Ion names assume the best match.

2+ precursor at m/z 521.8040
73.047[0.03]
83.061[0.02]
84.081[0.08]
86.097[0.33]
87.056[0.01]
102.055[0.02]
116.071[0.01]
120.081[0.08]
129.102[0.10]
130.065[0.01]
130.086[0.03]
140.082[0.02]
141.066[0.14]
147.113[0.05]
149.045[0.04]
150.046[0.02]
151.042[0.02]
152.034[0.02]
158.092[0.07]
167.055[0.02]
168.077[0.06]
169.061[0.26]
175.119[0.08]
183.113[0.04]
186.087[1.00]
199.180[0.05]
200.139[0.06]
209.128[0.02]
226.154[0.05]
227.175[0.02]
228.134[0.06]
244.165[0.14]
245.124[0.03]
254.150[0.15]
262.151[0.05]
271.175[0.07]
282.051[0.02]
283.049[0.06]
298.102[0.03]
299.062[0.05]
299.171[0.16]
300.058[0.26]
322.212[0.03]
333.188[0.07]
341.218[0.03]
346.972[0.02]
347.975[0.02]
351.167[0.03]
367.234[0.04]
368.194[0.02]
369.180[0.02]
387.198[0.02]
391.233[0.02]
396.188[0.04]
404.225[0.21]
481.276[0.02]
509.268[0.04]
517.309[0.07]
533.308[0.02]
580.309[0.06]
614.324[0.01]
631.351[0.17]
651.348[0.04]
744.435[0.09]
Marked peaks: 175.119 [y1] | 262.151 [y2] | 333.188 [y3] | 404.225 [y4] | 517.309 [y5] | 631.351 [y6] | 744.435 [y7] | 186.087 [b2] | 299.171 [b3] | 245.124 [y2-17] | 387.198 [y4-17] | 614.324 [y6-17] | 168.077 [b2-18] | 169.061 [b2-17] | 509.268 [b5-17] | 158.092 [a2] | 271.175 [a3] | 199.180 [IL-28 internal] | 200.139 [NI-28 internal] | 227.175 [IL internal] | 228.134 [NI internal] | 341.218 [NIL internal] | 86.097 [Imm-L/I] | 87.056 [Imm-N]
First choice: ANILNIAASR (firm)
Elemental formula: C44H79N15O14
Monoisotopic mass: 1041.5931 Da
Matched intensity: 62%
Bonds covered: 8 of 9
Protein: Poly(3-hydroxyalkanoate) polymerase subunit PhaC (phaC, A0A0B6AHH5)
Location: 292-301
Protein's organism: Priestia megaterium
Residues the ladder does not order: A1-N2

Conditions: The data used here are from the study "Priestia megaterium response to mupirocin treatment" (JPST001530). The specimen is from Priestia megaterium NBRC 15308 = ATCC 14581. Experimental condition: strain: NBRC 15308 (ATCC 14581). The peptides result from digestion with trypsin. Spectrometer: Q Exactive.